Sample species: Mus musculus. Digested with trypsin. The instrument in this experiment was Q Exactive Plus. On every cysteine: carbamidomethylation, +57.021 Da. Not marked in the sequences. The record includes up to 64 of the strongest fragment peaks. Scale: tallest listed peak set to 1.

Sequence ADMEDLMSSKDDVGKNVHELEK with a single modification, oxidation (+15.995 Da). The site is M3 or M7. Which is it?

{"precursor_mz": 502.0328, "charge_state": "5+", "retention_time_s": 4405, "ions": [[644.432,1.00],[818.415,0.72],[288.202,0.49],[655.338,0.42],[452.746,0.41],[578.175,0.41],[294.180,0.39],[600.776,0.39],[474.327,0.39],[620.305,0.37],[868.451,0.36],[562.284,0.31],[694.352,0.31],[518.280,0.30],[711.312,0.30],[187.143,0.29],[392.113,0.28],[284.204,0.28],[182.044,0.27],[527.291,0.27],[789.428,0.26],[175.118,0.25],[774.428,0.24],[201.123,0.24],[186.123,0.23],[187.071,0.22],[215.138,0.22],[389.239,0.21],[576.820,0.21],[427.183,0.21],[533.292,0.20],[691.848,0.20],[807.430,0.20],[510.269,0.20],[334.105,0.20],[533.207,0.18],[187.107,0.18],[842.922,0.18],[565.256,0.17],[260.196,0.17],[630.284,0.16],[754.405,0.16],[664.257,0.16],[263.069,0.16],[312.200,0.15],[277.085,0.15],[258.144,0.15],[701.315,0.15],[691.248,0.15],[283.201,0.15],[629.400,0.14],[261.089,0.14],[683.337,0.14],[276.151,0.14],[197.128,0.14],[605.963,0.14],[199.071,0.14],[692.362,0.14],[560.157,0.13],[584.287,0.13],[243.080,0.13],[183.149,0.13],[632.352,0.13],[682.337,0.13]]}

ADM[Oxidation]EDLMSSKDDVGKNVHELEK, modified at M3. The modification must be on M3, not on M7, to fit b(3) at 334.105, b(5) at 578.175 and b(6) at 691.248.

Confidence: 0.99
Peak assignments:
y(5): 655.338
b(5): 578.175
y(7): 868.451
y(15)^3: 562.284
y(4): 518.280
internal-DM[Oxidation]E: 392.113
y(9)^2: 527.291
b(2): 187.071
y(3): 389.239
y(10)^2: 576.820
y(12)^2: 691.848
b(3): 334.105
y(15)^2: 842.922
y(6): 754.405
y(2)-18: 258.144
b(6): 691.248
y(12)-17^2: 683.337
y(2): 276.151
y(16)^3: 605.963
b(5)-18: 560.157